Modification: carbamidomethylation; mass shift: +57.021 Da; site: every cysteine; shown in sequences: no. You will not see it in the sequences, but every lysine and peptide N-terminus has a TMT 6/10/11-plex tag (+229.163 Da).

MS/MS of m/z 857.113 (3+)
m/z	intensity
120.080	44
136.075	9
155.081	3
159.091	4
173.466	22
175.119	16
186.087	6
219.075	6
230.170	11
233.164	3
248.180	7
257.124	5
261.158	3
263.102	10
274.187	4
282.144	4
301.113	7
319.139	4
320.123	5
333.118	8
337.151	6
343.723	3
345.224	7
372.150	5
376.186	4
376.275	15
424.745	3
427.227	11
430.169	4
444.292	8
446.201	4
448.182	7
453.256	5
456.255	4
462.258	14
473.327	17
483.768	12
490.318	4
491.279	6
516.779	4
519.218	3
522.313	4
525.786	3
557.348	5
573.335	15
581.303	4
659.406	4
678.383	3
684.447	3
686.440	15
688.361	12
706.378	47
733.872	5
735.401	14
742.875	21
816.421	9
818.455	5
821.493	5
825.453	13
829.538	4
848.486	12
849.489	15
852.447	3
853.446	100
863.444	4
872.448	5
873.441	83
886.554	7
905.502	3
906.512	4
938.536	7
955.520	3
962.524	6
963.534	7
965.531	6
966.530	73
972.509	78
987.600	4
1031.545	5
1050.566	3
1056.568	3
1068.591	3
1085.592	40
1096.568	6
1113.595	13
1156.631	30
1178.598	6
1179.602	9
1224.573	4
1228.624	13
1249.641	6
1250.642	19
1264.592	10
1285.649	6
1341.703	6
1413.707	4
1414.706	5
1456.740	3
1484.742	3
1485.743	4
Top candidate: MTPFFIFDGQAIVGQDEVAVR
Confidence in the match: 99%
Close rivals: -
Chemical formula: C115[13C]4H182N27[15N]O33S
Calculated mass: 2568.3249 Da
Intensity explained: 64%
Cleavages seen: 18 of 20
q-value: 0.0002
From protein: Nuclease-like protein (CTHT_0061690, G0SFD8)
Species: Chaetomium thermophilum
Order not shown by the fragments: M1-T2, P3-F4
Ion assignments: 120.08 = Imm-F; 175.12 = y1; 186.09 = GQ internal; 230.17 = tag ion; 233.16 = FI-CO internal; 257.12 = GQA internal; 261.16 = FI internal; 263.10 = FD internal; 274.19 = y2; 301.11 = DGQ internal; 320.12 = FDG internal; 345.22 = y3; 372.15 = DGQA internal; 376.19 = IFD internal; 444.29 = y4; 448.18 = FDGQ internal; 462.26 = b2; 573.34 = y5; 678.38 = a4; 688.36 = y6; 706.38 = b4; 816.42 = y7; 825.45 = a5; 853.45 = b5; 873.44 = y8; 938.54 = a6; 966.53 = b6; 972.51 = y9; 1085.59 = y10; 1113.60 = b7; 1156.63 = y11; 1228.62 = b8; 1285.65 = b9; 1341.70 = y13; 1413.71 = b10; 1414.71 = b10 M+1; 1456.74 = y14; 1484.74 = b11; 1485.74 = b11 M+1

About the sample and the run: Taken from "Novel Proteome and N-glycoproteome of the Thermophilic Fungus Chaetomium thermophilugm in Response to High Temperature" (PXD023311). Organism of origin: Thermochaetoides thermophila. Sample details: strain: CGMCC 3.17990; material: mycelium; medium: CCM medium; time: 3 days growth; temperature: 30, 50 and 55 °C mixed in one TMT set; fraction: 9. Protease: trypsin. Mass spectrometer Q Exactive Plus, fragmentation HCD.